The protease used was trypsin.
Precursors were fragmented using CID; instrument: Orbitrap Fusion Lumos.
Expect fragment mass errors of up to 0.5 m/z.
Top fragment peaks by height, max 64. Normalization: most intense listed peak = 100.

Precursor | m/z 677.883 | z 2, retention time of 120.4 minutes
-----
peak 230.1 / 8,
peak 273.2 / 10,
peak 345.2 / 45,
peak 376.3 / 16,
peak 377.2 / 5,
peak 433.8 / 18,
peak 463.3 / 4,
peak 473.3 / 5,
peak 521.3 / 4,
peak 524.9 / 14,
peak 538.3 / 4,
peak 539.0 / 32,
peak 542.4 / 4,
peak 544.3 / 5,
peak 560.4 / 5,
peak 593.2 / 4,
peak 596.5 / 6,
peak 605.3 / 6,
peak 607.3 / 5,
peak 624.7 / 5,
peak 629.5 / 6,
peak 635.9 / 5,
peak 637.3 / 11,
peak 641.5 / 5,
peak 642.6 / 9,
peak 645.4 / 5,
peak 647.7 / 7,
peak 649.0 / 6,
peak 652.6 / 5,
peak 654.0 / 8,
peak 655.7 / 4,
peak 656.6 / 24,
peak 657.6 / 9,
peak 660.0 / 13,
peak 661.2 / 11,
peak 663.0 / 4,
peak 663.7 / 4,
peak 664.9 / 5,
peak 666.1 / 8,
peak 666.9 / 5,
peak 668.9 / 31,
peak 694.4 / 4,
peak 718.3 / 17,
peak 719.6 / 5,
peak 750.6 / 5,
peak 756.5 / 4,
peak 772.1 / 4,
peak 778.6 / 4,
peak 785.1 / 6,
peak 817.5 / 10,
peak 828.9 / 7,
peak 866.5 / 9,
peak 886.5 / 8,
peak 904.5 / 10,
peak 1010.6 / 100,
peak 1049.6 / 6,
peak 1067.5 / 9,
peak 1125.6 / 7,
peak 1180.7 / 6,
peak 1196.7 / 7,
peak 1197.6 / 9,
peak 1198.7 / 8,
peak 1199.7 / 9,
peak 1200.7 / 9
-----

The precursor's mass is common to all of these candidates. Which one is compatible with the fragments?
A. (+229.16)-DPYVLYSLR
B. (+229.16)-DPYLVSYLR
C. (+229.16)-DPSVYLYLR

The answer is (+229.16)-DPYLVSYLR, option B. The b and y ion matches total 8 for A, 11 for B and 5 for C.

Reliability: confident, 99%
Annotation: [(345.2, "b1"), (521.3, "y4-NH3"), (538.3, "y4"), (605.3, "b3"), (637.3, "y5"), (668.9, "precursor-H2O++"), (718.3, "b4"), (750.6, "y6"), (817.5, "b5"), (886.5, "b6-H2O"), (904.5, "b6"), (1010.6, "y8"), (1049.6, "b7-H2O"), (1067.5, "b7"), (1180.7, "b8")]